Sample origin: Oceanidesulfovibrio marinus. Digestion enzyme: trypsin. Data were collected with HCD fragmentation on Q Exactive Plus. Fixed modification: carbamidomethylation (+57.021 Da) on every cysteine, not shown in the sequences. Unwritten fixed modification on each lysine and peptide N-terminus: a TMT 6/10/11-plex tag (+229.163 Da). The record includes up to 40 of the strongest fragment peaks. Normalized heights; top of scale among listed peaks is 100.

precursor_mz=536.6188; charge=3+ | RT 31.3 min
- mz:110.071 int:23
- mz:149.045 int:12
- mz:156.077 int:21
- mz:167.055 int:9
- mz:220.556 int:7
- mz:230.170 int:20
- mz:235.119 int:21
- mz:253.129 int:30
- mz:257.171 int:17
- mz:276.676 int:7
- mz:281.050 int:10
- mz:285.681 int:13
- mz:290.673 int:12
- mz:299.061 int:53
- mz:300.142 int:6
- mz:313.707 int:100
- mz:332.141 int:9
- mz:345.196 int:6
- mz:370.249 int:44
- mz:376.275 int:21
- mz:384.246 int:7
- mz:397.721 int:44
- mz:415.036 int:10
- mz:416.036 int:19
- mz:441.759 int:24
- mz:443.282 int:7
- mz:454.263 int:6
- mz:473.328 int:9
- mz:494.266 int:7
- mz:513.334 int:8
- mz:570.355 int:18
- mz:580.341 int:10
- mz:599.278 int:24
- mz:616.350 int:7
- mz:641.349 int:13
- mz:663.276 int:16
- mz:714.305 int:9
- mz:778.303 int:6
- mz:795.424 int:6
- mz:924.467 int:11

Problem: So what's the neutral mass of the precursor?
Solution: With 1.00728 as the proton mass, (m/z − 1.00728) × 3 = 1606.835 Da.

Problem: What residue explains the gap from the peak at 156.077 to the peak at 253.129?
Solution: The interval measures 97.052 and matches proline (P), residue mass 97.053.

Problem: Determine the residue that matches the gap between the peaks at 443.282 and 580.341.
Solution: Observed 137.059, residue mass 137.059, matched to histidine (H).

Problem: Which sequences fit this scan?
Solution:
1. VNHVDIYGIDPH [confident, 99%]

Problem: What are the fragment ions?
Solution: 397.721 is b5++ | 253.129 is y2 | 110.071 is imm H | 235.119 is y2-H2O | 156.077 is y1 | 230.170 is tag ion | 290.673 is b3++ | 580.341 is b3 | 443.282 is b2 | 454.263 is b6++

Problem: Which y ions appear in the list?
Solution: y1 and y2.

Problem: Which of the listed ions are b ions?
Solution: b2, b3, b5 and b6.